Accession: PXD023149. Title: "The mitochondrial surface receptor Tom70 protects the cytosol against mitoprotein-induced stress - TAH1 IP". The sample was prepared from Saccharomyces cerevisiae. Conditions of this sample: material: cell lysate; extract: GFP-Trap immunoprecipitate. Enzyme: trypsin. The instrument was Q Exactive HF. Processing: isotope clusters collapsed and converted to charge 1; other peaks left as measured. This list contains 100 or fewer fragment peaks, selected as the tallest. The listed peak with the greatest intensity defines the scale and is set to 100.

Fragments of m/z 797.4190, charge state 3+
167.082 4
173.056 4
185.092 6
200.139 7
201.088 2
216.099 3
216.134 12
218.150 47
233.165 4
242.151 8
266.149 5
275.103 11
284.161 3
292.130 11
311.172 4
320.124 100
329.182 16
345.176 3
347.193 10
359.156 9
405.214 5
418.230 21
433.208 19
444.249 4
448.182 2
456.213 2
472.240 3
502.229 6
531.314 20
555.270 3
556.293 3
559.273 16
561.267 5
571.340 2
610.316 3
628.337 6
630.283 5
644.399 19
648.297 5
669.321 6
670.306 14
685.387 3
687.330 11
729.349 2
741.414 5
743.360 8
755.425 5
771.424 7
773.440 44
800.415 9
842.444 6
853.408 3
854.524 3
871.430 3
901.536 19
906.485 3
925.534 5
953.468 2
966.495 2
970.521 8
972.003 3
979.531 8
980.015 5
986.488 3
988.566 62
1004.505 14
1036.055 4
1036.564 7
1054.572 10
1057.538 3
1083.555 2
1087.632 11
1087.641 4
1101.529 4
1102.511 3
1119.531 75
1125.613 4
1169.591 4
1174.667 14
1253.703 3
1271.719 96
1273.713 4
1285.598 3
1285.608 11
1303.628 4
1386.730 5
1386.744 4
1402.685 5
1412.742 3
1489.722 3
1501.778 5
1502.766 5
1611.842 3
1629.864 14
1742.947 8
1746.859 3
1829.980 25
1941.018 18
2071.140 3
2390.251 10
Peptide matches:
1. N[+0.9840]GFIQSLKDDPSVSKEILAEAK	confident
Modified residues: deamidation on N1
Chemical formula: C105H172N26O37
Error: -1.0 ppm
Matched intensity: 79%
Bond coverage: 19 of 21
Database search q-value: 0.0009
Species: Staphylococcus aureus
Peaks accounted for: {"b3": 320.124, "y12": 1271.719, "b10": 1119.531, "y9": 988.566, "y2": 218.150, "y7": 773.440, "y17": 1829.980, "y4": 418.230, "y5": 531.314, "y6": 644.399, "b4": 433.208, "y8": 901.536, "y18-NH3": 1941.018, "y3-H2O": 329.182, "b9": 1004.505, "y11": 1174.667, "y15": 1629.864, "SK internal": 216.134, "y10": 1087.632, "b12-H2O": 1285.608, "a3": 292.130, "precursor": 2390.251, "y3": 347.193, "KDD internal": 359.156, "y18++": 979.531, "y16": 1742.947, "IQ internal": 242.151, "y18-H2O++": 970.521, "y2-H2O": 200.139, "PS internal": 185.092, "b6-H2O": 630.283, "y7-H2O": 755.425, "b6": 648.297, "y14": 1501.778, "a4": 405.214, "PSV-H2O internal": 266.149, "b5": 561.267, "b13": 1402.685, "b2": 173.056, "PS-H2O internal": 167.082, "b12": 1303.628, "b10-H2O": 1101.529, "y13": 1386.744, "b14": 1489.722, "b10-NH3": 1102.511, "y12-H2O": 1253.703, "y17-H2O++": 906.485, "LKDD internal": 472.240, "b16": 1746.859, "y19": 2071.140, "b9-H2O": 986.488, "QS internal": 216.099, "SKE internal": 345.176, "PSV internal": 284.161, "KDDP internal": 456.213, "AE internal": 201.088}